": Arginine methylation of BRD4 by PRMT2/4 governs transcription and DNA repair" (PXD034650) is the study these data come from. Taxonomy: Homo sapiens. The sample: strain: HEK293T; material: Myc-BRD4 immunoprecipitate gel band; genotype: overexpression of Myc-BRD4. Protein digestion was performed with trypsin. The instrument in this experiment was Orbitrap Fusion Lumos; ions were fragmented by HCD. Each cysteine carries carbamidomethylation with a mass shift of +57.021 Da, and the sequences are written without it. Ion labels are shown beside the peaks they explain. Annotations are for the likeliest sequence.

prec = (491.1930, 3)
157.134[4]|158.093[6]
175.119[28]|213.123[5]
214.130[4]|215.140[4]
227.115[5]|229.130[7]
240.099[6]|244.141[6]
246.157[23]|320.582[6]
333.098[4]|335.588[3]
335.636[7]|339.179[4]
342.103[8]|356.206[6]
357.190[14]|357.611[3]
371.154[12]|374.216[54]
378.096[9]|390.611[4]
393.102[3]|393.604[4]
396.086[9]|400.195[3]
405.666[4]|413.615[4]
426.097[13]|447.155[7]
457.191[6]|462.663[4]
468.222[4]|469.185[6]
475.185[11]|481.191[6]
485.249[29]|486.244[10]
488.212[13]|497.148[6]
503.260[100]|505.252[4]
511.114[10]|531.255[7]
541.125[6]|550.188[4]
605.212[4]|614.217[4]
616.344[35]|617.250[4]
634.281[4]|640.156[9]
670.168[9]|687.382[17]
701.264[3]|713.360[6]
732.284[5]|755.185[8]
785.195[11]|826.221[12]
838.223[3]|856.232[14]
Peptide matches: none found